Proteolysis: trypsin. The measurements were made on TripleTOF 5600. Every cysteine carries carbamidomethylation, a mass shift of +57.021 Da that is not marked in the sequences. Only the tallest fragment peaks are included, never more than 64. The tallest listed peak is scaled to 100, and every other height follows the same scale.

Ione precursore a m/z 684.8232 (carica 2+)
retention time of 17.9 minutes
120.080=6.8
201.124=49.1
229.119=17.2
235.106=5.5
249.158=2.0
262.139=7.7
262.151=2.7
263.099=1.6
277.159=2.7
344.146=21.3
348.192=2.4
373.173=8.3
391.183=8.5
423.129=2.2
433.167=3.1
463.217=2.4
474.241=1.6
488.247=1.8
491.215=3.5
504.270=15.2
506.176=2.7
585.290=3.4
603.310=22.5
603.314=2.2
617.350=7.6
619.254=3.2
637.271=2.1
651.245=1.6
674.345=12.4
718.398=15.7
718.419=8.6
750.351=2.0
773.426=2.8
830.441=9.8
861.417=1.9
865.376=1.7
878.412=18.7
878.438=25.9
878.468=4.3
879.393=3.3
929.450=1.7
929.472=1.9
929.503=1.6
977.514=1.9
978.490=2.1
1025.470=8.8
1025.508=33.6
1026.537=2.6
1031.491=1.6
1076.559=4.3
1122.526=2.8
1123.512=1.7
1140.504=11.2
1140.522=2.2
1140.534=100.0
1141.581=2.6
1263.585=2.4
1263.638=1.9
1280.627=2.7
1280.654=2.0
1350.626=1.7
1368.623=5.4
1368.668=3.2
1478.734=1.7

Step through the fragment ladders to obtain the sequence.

Precursor neutral mass is 1367.632 Da (m/z 684.8232, charge state 2+).

y series from the C-terminal end, starting value H2O + H+ (19.018):
y2 262.139: +243.121 = a gap that could be D + K, or R + S
y3 391.183: +129.044 = E
y4 504.270: +113.087 = L/I
y5 617.350: +113.080 = L/I
y6 718.398: +101.048 = T
y7 878.438: +160.040 = C(+57.02)
y8 1025.508: +147.070 = F
y9 1140.522: +115.014 = D
MH+ exceeds the last y ion by 228.12, corresponding to a gap that could be D + L/I, or E + V

The b ladder begins at 1.007 (a proton) and is read from the N-terminus:
b2 229.119: +228.112 = a gap that could be D + L/I, or E + V, or M + P
b3 344.146: +115.027 = D
b4 491.215: +147.069 = F
b5 651.245: +160.030 = C(+57.02)
b7 865.376: +214.131 = a gap that could be L/I + T

These steps get as far as (228.112 Da)DFCTLLE(243.121 Da), leaving the gaps open. Read L as L or I.

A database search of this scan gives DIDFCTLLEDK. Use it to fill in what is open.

228.112 Da is DI, whose residues add up to 228.111.
243.121 Da is DK, whose residues add up to 243.122.
Whole peptide: calculated 1367.628 Da, measured 1367.632.

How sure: 0.99
Explained peaks: 120.080 [imm(F)], 201.124 [a2], 229.119 [b2], 262.139 [y2], 344.146 [b3], 373.173 [y3-H2O], 391.183 [y3], 463.217 [a4], 491.215 [b4], 504.270 [y4], 617.350 [y5], 651.245 [b5], 718.398 [y6], 865.376 [b7], 878.438 [y7], 1025.508 [y8], 1122.526 [y9-H2O], 1123.512 [y9-NH3], 1140.522 [y9]